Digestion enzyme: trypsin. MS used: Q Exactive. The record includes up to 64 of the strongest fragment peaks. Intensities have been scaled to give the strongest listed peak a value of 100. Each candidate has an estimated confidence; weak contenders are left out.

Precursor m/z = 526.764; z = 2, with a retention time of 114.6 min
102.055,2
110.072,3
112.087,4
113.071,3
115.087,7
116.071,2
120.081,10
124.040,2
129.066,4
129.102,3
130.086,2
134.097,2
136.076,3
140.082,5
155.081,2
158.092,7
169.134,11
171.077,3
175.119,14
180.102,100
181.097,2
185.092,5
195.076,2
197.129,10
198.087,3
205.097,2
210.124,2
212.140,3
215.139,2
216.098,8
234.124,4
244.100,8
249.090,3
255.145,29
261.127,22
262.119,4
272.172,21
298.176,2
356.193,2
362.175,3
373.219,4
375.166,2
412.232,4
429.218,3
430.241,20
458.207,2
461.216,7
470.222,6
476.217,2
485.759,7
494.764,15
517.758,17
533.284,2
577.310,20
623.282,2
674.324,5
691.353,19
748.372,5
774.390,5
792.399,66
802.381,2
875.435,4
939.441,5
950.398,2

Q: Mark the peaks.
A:
m/z 175.12: y1 +R
m/z 272.17: y2 +P
m/z 373.22: y3 +T
m/z 430.24: y4 +G
m/z 577.31: y5 +F
m/z 691.35: y6 +N
m/z 792.40: y7 +T
m/z 939.44: y8 +M[Oxidation]
m/z 470.22: y8²⁺
m/z 261.13: b2 +LM[Oxidation]
m/z 362.18: b3 +T
m/z 476.22: b4 +N
m/z 623.28: b5 +F
m/z 158.09: y1-NH3
m/z 255.15: y2-NH3
m/z 356.19: y3-NH3
m/z 412.23: y4-H2O
m/z 674.32: y6-NH3
m/z 774.39: y7-H2O
m/z 875.44: y8-CH4SO
m/z 461.22: y8-H2O²⁺
m/z 197.13: b2-CH4SO
m/z 298.18: b3-CH4SO
m/z 458.21: b4-H2O
m/z 494.76: precursor-CH4SO²⁺
m/z 517.76: precursor-H2O²⁺
m/z 198.09: int(TN-H2O)
m/z 205.10: int(FG)
m/z 216.10: int(TN)
m/z 234.12: int(NF-CO)
m/z 249.09: int(M[Oxidation]T)
m/z 262.12: int(NF)
m/z 112.09: Imm-R-NH3
m/z 120.08: Imm-F

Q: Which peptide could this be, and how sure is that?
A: LM[Oxidation]TNFGTPR
Confidence: 99%

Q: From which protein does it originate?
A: BMA-UNC-87, isoform b (Bma-unc-87, A0A5S6PJF5), residues 62 to 70.

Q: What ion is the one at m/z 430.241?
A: m/z 430.241 corresponds to y4, i.e. the last 4 residues (GTPR), charge 1+.